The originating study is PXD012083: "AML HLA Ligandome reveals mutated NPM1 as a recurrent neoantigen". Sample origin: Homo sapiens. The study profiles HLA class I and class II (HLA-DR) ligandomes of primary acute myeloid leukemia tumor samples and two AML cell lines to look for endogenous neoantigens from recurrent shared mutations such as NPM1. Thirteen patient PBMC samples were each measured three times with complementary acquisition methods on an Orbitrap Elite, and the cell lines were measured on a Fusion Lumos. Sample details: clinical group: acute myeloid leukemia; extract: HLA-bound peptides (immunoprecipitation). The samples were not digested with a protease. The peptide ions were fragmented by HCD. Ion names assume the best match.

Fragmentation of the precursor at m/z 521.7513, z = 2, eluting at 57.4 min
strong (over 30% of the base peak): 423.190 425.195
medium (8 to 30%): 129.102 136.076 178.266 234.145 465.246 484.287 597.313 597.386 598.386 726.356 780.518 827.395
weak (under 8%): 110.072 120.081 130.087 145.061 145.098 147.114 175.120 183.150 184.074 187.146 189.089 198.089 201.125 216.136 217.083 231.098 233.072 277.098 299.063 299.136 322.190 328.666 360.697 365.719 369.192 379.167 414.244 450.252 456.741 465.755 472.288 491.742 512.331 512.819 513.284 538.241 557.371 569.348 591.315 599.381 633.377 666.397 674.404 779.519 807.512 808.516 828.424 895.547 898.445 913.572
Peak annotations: 120.081 (imm. F), 145.061 (b(2)), 175.120 (y(1)), 198.089 (b(3)-H2O), 299.136 (b(4)-H2O), 322.190 (y(2)), 450.252 (y(3)), 597.313 (y(4)), 726.356 (y(5)), 827.395 (y(6)), 898.445 (y(7))
Leading candidate: GSATEFQFR
Assignment confidence: 0.90
Chemical formula: C46H67N13O15
Monoisotopic mass: 1041.4880 Da
Mass error: +0.1 ppm
Measured neutral mass: 1041.488 Da
Residues whose order the peaks leave open: G1-S2